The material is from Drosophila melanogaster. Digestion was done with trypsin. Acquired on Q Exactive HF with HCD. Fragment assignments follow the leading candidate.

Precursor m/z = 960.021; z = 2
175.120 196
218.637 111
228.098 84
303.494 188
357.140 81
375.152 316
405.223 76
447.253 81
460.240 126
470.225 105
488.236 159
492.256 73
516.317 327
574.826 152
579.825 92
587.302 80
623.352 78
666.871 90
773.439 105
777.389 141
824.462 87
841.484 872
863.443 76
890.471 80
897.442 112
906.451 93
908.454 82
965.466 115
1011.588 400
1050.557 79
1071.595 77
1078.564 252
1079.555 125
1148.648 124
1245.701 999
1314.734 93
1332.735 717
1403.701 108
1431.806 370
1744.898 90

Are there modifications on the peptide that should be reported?
Nope.

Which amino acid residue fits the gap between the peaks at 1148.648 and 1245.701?
The spacing of 97.053 matches proline (P), whose residue mass is 97.053.

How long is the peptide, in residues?
18 residues.

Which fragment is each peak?
175.120: y1 +R | 516.317: y4 +LLD | 841.484: y7 +PLD | 1011.588: y9 +GI | 1148.648: y10 +H | 574.826: y10 2+ | 1245.701: y11 +P | 623.352: y11 2+ | 1332.735: y12 +S | 666.871: y12 2+ | 1431.806: y13 +V | 375.152: b4 | 488.236: b5 +I | 587.302: b6 +V | 908.454: b9 +SPH | 965.466: b10 +G | 1078.564: b11 +I | 1744.898: b17 | 824.462: y7-NH3 | 1314.734: y12-H2O | 357.140: b4-H2O | 470.225: b5-H2O | 460.240: a5 | 1050.557: a11 | 405.223: int PHGI

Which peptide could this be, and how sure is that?
GTTDIVSPHGIPLDLLDR
Confidence in the match: 99%
Lower-ranked matches: none